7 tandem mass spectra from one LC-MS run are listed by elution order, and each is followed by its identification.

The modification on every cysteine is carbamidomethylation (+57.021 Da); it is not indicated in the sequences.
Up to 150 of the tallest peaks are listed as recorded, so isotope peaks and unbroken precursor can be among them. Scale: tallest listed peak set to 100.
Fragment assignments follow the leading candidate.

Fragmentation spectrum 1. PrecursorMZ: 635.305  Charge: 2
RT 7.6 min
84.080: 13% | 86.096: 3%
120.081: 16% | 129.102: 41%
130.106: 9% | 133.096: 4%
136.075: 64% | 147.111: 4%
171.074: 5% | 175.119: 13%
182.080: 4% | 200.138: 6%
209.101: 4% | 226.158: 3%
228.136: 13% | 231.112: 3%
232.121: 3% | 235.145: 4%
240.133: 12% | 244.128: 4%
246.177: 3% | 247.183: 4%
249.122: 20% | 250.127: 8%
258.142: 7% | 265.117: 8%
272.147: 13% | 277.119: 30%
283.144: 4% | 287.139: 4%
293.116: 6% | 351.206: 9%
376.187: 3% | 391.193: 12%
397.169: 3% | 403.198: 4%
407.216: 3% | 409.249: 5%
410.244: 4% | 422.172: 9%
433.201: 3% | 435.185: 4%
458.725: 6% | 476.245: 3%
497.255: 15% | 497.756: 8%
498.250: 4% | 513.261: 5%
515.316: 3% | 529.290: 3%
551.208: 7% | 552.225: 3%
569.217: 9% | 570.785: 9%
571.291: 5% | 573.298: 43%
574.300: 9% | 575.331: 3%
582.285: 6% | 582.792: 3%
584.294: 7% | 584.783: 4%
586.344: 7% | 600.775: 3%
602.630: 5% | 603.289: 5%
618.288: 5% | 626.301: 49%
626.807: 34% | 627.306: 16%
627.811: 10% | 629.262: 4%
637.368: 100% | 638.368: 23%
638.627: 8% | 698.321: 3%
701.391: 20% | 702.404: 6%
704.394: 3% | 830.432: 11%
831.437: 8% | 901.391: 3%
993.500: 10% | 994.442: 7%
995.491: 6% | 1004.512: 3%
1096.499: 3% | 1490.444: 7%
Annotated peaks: 175.119 [y1 +R], 476.245 [y4 +TAE], 573.298 [y5 +P], 701.391 [y6 +K], 351.206 [y6²⁺], 830.432 [y7 +E], 993.500 [y8 +Y], 497.255 [y8²⁺], 570.785 [y9²⁺ +F], 277.119 [b2 +EF], 569.217 [b4 +YE], 287.139 [y2-NH3], 422.172 [b3-H2O], 551.208 [b4-H2O], 249.122 [a2], 626.301 [prec-H2O²⁺], 84.080 [imm. K-NH3], 120.081 [imm. F], 136.075 [imm. Y], 250.127 [a2 13C], 497.756 [y8²⁺ 13C], 571.291 [y9²⁺ 13C], 574.300 [y5 13C], 626.807 [prec-H2O²⁺ 13C], 627.306 [prec-H2O²⁺ 13C2], 627.811 [prec-H2O²⁺ 13C3], 831.437 [y7 13C]
Candidate: EFYEKPTAER, 99%

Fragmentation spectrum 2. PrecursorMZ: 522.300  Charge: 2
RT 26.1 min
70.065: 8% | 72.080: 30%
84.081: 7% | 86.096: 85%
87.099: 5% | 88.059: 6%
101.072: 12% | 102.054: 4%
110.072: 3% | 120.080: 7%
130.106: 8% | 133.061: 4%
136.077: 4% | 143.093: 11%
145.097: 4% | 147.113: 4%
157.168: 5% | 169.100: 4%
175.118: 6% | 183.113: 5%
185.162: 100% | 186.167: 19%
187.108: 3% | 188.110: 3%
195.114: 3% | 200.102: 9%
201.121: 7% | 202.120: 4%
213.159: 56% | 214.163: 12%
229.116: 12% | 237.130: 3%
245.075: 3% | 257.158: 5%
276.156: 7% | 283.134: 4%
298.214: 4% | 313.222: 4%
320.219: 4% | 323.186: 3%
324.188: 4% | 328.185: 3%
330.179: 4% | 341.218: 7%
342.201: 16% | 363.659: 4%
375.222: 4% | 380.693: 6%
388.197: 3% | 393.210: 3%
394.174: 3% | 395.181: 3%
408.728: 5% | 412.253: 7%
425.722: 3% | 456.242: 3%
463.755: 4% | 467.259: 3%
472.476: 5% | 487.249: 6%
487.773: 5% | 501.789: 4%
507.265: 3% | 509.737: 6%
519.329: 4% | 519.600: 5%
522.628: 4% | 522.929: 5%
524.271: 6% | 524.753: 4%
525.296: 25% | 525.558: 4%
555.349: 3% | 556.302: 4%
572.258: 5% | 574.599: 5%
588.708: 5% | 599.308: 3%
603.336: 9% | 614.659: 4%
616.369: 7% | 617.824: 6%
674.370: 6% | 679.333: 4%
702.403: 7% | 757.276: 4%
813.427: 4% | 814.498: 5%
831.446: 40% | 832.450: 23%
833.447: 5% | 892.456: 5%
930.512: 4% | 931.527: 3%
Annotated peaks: 147.113 [y1 +K], 276.156 [y2 +E], 375.222 [y3 +V], 603.336 [y5 +ID], 702.403 [y6 +V], 831.446 [y7 +E], 930.512 [y8 +V], 213.159 [b2 +LV], 342.201 [b3 +E], 813.427 [y7-H2O], 324.188 [b3-H2O], 185.162 [a2], 201.121 [int VE-CO], 229.116 [int VE], 328.185 [int VEV], 72.080 [imm. V], 84.081 [imm. K-NH3], 86.096 [imm. L/I], 102.054 [imm. E], 87.099 [imm. L/I 13C], 186.167 [a2 13C], 214.163 [b2 13C], 832.450 [y7 13C], 833.447 [y7 13C2]
Candidate: LVEVIDVEK, 99%

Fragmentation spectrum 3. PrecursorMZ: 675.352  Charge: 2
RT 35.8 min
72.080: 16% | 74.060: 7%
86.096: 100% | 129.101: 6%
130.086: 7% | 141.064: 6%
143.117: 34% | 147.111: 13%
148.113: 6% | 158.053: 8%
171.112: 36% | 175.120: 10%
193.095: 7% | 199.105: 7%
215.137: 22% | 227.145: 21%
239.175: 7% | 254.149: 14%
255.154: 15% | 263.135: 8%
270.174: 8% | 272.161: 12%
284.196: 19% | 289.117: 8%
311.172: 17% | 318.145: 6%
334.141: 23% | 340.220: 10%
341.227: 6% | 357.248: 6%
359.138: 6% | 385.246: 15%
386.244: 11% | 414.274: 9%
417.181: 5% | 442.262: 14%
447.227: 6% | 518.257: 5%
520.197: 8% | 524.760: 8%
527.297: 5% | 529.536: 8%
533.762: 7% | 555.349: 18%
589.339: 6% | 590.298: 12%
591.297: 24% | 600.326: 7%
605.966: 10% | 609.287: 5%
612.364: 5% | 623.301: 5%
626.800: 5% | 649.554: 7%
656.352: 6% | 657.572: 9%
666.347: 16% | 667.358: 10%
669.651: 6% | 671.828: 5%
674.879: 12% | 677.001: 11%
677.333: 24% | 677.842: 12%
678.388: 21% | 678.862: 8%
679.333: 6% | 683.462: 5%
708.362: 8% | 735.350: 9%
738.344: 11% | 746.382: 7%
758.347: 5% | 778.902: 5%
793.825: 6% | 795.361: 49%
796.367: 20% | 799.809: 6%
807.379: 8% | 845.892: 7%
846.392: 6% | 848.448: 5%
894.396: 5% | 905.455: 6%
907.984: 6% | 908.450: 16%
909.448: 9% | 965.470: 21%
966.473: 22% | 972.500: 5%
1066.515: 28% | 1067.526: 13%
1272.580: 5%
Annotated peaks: 175.120 [y1 +R], 738.344 [y6], 795.361 [y7 +G], 908.450 [y8 +L], 965.470 [y9 +G], 1066.515 [y10 +T], 533.762 [y10²⁺], 590.298 [y11²⁺ +I], 171.112 [b2 +AV], 284.196 [b3 +I], 385.246 [b4 +T], 442.262 [b5 +G], 555.349 [b6 +L], 612.364 [b7 +G], 524.760 [y10-H2O²⁺], 143.117 [a2], 357.248 [a4], 414.274 [a5], 666.347 [prec-H2O²⁺], 215.137 [int IT], 254.149 [int ITG-H2O], 272.161 [int ITG], 334.141 [int GFE], 72.080 [imm. V], 74.060 [imm. T], 86.096 [imm. L/I], 796.367 [y7 13C], 909.448 [y8 13C], 966.473 [y9 13C], 1067.526 [y10 13C]
Candidate: AVITGLGFETADR, 99%

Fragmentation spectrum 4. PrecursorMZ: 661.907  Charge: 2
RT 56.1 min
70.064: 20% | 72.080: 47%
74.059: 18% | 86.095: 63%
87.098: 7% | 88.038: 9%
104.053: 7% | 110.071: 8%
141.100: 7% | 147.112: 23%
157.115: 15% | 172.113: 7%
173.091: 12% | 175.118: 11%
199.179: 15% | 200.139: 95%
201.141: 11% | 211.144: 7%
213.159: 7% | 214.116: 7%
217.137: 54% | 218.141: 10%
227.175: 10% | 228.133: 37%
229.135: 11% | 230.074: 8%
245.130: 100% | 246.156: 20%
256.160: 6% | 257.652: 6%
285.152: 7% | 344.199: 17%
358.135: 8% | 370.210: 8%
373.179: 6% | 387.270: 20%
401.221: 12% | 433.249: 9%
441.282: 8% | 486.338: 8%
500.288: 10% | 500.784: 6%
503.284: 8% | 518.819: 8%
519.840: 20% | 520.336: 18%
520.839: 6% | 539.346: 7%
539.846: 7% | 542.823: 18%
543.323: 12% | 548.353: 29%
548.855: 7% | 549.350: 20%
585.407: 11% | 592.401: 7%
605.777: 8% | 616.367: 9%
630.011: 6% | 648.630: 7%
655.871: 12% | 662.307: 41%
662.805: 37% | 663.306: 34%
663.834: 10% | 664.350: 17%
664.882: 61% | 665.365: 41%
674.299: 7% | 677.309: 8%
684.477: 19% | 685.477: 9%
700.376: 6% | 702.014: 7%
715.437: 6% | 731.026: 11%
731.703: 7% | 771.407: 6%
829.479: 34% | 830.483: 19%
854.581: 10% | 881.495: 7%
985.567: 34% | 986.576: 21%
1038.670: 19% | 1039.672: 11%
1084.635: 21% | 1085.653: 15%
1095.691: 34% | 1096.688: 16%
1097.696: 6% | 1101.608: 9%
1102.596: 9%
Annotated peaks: 175.118 [y1 +R], 387.270 [y3 +IV], 486.338 [y4 +V], 585.407 [y5 +V], 684.477 [y6 +V], 854.581 [y8 +GL], 1038.670 [y10 +PS], 519.840 [y10²⁺], 1095.691 [y11 +G], 548.353 [y11²⁺], 228.133 [b2 +NI], 285.152 [b3 +G], 539.346 [y11-H2O²⁺], 200.139 [a2], 70.064 [imm. P], 72.080 [imm. V], 86.095 [imm. L/I], 87.098 [imm. L/I 13C], 201.141 [a2 13C], 229.135 [b2 13C], 539.846 [y11-H2O²⁺ 13C], 548.855 [y11²⁺ 13C], 685.477 [y6 13C], 1039.672 [y10 13C], 1096.688 [y11 13C], 1097.696 [y11 13C2]
Candidate: NIGPSGLVVVIVR, 99%

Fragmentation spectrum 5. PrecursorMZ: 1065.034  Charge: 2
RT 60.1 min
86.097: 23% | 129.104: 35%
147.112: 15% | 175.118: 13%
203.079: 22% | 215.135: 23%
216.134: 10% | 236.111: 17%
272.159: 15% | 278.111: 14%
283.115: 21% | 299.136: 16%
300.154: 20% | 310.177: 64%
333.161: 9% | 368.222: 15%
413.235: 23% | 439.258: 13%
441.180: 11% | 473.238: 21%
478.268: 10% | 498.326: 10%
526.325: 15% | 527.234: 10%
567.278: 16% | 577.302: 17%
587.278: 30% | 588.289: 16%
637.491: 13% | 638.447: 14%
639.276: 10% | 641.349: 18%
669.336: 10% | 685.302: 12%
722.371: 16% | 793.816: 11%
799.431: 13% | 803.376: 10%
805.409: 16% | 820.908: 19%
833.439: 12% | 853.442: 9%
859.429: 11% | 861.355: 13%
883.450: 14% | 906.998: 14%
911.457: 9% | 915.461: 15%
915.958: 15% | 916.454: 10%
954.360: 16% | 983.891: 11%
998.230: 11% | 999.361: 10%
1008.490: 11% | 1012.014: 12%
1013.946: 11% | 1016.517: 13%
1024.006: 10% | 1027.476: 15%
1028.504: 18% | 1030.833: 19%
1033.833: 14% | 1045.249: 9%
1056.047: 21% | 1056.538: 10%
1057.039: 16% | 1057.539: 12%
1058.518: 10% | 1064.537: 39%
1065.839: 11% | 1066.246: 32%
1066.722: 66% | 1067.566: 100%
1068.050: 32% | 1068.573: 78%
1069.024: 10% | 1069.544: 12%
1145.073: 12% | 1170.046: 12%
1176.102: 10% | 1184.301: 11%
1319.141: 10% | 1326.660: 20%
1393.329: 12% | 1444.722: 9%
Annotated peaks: 147.112 [y1 +K], 310.177 [y2 +Y], 473.238 [y3 +Y], 587.278 [y4 +N], 799.431 [y6 +LV], 915.461 [y14²⁺], 1008.490 [y16²⁺ +GE], 300.154 [b3 +LGE], 413.235 [b4 +L], 526.325 [b5 +L], 641.349 [b6 +D], 722.371 [b12²⁺], 272.159 [a3], 498.326 [a5], 527.234 [int HNFQ], 86.097 [imm. L/I], 915.958 [y14²⁺ 13C], 916.454 [y14²⁺ 13C2]
Candidate: LGELLDYHNFQLVNYYK, 99%

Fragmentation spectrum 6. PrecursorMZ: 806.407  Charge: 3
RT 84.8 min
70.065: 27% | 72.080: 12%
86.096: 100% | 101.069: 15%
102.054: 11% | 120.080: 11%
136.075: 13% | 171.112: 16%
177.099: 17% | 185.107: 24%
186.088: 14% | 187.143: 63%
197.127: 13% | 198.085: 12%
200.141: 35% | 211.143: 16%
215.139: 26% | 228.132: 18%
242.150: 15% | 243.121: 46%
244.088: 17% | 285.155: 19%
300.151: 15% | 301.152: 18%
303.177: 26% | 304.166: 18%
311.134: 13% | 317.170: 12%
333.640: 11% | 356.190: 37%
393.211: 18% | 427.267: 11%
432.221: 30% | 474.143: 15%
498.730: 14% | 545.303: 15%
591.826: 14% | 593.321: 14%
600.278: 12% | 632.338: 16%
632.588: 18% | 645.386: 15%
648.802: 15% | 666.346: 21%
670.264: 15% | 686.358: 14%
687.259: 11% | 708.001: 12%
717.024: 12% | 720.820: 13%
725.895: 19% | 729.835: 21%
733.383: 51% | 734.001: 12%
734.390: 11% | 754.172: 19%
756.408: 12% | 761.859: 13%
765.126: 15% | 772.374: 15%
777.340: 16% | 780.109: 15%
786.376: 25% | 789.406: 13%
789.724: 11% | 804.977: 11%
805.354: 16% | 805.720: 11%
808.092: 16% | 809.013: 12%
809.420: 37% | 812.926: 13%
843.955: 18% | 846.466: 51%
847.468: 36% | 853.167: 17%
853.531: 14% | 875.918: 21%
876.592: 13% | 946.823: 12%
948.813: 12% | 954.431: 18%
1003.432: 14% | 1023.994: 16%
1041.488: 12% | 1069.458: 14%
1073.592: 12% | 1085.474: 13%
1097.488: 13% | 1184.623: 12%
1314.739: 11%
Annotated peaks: 303.177 [y2 +QR], 432.221 [y3 +E], 545.303 [y4 +L], 632.338 [y5 +S], 733.383 [y6 +T], 846.466 [y7 +L], 1073.592 [y9 +NI], 1314.739 [y11 +LQ], 215.139 [b2 +TL], 1184.623 [y10-NH3], 197.127 [b2-H2O], 670.264 [b6-H2O], 1085.474 [b10-H2O], 187.143 [a2], 356.190 [int LQN], 474.143 [int NDDE], 72.080 [imm. V], 86.096 [imm. L/I], 101.069 [imm. Q], 102.054 [imm. E], 734.390 [y6 13C], 847.468 [y7 13C]
Candidate: TLNDDEVNTTLQNILTSLEQR, 90%

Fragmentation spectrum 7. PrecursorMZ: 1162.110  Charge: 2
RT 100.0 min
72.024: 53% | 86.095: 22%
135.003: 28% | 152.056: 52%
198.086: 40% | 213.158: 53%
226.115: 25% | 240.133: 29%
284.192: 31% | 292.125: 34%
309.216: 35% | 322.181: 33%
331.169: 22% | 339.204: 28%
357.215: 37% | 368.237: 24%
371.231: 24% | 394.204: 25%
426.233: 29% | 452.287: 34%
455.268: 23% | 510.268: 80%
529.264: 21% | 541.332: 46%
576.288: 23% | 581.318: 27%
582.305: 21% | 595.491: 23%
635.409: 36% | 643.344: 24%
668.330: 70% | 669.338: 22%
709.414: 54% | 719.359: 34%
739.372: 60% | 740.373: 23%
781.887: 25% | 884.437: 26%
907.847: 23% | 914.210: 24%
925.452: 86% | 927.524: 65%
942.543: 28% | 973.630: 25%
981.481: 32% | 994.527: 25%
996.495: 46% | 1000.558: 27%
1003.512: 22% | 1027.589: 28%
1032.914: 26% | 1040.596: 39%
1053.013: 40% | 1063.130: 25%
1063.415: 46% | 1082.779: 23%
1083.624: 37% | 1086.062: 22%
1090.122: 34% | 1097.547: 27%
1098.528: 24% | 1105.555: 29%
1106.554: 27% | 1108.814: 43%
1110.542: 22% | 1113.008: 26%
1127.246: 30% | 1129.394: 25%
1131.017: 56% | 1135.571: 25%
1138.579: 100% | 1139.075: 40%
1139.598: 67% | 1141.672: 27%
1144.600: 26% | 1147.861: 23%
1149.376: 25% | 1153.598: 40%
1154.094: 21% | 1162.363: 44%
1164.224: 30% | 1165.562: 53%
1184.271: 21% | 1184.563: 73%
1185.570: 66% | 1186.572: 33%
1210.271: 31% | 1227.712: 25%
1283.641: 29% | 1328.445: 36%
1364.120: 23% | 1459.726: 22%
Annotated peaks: 322.181 [y2 +FR], 510.268 [y4 +ST], 668.330 [y6 +SA], 739.372 [y7 +A], 925.452 [y8 +W], 996.495 [y9 +A], 1097.547 [y10 +T], 1184.563 [y11 +S], 1283.641 [y12 +V], 213.158 [b2 +VL], 284.192 [b3 +A], 371.231 [b4 +S], 541.332 [b6 +GL], 927.524 [b10], 1040.596 [b11 +L], 709.414 [b8-H2O], 1153.598 [prec-NH3²⁺], 357.215 [int GLSV], 86.095 [imm. L/I], 669.338 [y6 13C], 740.373 [y7 13C], 1154.094 [prec-NH3²⁺ 13C], 1185.570 [y11 13C], 1186.572 [y11 13C2]
Candidate: VLASGLSVAELVSTAWASASTFR, 99%

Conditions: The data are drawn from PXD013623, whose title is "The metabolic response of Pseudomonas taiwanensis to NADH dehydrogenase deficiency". The biological source of the sample is Pseudomonas taiwanensis. The study tests whether the three respiratory-chain NADH dehydrogenases of the obligate aerobe Pseudomonas taiwanensis are essential, and how knocking out their genes affects physiology and metabolism. Proteomes of wild type and knockout strains were sampled at early, mid and late exponential growth. Recorded for this sample: strain: VLB120; material: cells. The sample was digested using trypsin. Recorded on 6550 iFunnel Q-TOF LC/MS.